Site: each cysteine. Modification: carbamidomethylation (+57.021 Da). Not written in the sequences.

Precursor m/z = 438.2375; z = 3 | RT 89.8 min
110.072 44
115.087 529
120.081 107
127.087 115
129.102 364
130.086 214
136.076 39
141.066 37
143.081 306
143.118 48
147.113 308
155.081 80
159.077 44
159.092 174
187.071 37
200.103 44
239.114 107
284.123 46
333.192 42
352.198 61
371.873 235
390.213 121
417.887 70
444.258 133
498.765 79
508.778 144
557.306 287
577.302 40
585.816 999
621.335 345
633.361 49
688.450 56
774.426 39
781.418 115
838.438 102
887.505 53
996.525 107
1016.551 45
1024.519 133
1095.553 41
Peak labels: 147.113 is y1 +K | 333.192 is y2 +W | 390.213 is y3 +G | 774.426 is y6 +RVE | 887.505 is y7 +L | 444.258 is y7^2 | 1016.551 is y8 +E | 508.778 is y8^2 | 557.306 is y9^2 +P | 371.873 is y9^3 | 585.816 is y10^2 +G | 621.335 is y11^2 +A | 143.081 is b2 +AA | 200.103 is b3 +G | 129.102 is y1-H2O | 130.086 is y1-NH3 | 577.302 is y10-NH3^2 | 115.087 is a2 | 127.087 is int(GP-CO) | 155.081 is int(GP) | 159.077 is int(EG-CO) | 187.071 is int(EG) | 284.123 is int(GPE) | 159.092 is imm W
Proposed peptide: AAGPELRVEGWK
Confidence: 99%
Molecular formula: C59H93N17O17; Error: -2.2 ppm; Explained intensity: 80%; Bond coverage: 9 of 11; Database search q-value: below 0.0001; Source protein: Queuosine 5'-phosphate N-glycosylase/hydrolase (QNG1, Q5T6V5); Position in protein: 39-50; Protein's organism: Homo sapiens; Neutral mass: 1311.691 Da

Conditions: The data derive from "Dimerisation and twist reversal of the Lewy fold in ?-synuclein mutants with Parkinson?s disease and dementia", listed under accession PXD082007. The biological source of the sample is Homo sapiens. Recorded for this sample: material: brain; extract: sarkosyl-insoluble fraction; clinical group: Parkinson's disease; method: label-free LC-MS/MS, Q Exactive Plus. Proteolytic enzyme: trypsin. The fragmentation method was HCD.